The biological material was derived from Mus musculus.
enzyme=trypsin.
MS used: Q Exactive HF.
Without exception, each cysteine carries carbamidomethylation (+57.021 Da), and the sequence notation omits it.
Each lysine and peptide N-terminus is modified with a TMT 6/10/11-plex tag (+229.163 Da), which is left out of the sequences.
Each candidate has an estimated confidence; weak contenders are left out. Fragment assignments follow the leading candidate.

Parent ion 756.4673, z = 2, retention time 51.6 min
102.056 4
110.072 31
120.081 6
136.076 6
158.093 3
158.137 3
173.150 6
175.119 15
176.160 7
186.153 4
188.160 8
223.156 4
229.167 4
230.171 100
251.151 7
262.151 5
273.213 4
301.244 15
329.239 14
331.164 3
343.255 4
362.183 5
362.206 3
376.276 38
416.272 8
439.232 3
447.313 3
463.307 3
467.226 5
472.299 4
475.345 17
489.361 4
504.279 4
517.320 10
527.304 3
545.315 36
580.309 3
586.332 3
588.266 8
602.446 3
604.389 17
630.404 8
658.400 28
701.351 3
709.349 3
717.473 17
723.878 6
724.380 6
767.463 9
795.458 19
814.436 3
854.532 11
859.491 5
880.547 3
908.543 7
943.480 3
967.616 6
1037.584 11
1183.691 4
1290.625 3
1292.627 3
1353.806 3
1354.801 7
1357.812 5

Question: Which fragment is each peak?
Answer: 376.28 [y1], 475.35 [y2], 604.39 [y3], 717.47 [y4], 854.53 [y5], 967.62 [y6], 1183.69 [y8], 329.24 [b1], 416.27 [b2], 545.32 [b3], 658.40 [b4], 795.46 [b5], 908.54 [b6], 1037.58 [b7], 527.30 [b3-H2O], 301.24 [a1], 517.32 [a3], 630.40 [a4], 767.46 [a5], 880.55 [a6], 223.16 [int(LH-CO)], 251.15 [int(LH)], 467.23 [int(SELH)], 102.06 [Imm-E], 110.07 [Imm-H], 230.17 [intact tag]

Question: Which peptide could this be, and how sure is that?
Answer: VSELHLEVK (0.99)

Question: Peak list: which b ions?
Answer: b1, b2, b3, b4, b5, b6 and b7.